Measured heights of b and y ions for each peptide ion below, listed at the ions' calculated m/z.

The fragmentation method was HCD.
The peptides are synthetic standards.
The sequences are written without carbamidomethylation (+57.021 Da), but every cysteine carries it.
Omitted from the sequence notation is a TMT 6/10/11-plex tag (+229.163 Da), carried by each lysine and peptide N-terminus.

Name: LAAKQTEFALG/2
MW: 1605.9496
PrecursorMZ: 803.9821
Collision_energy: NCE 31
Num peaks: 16
189.123 3 y(2)
343.254 10 b(1)
414.291 6 b(2)
485.328 4 b(3)
485.826 6 b(5)^2
536.350 8 b(6)^2
600.871 42 b(7)^2
674.405 55 b(8)^2
709.924 100 b(9)^2
766.466 52 b(10)^2
842.586 1 b(4)
970.645 1 b(5)
1122.636 1 y(8)
1193.673 2 y(9)
1200.735 1 b(7)
1264.710 4 y(10)

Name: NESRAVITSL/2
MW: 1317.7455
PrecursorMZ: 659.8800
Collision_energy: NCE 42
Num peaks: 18
132.102 45 y(1)
219.134 100 y(2)
320.182 20 y(3)
344.213 55 b(1)
394.217 61 b(5)^2
443.751 93 b(6)^2
473.256 89 b(2)
500.293 41 b(7)^2
550.817 29 b(8)^2
560.288 30 b(3)
594.333 29 b(9)^2
716.389 9 b(4)
787.426 7 b(5)
846.504 46 y(8)
886.494 14 b(6)
975.547 11 y(9)
999.578 5 b(7)
1100.626 7 b(8)

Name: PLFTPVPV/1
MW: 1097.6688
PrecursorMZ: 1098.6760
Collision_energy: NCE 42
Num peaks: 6
215.139 27 y(2)
327.223 10 b(1)
440.307 100 b(2)
587.375 60 b(3)
688.423 20 b(4)
785.476 1 b(5)

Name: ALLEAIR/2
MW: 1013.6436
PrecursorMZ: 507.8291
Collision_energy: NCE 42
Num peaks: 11
175.119 100 y(1)
288.203 7 y(2)
301.207 35 b(1)
359.240 43 y(3)
414.291 51 b(2)
488.283 7 y(4)
527.375 46 b(3)
601.367 10 y(5)
656.418 92 b(4)
714.451 13 y(6)
727.455 47 b(5)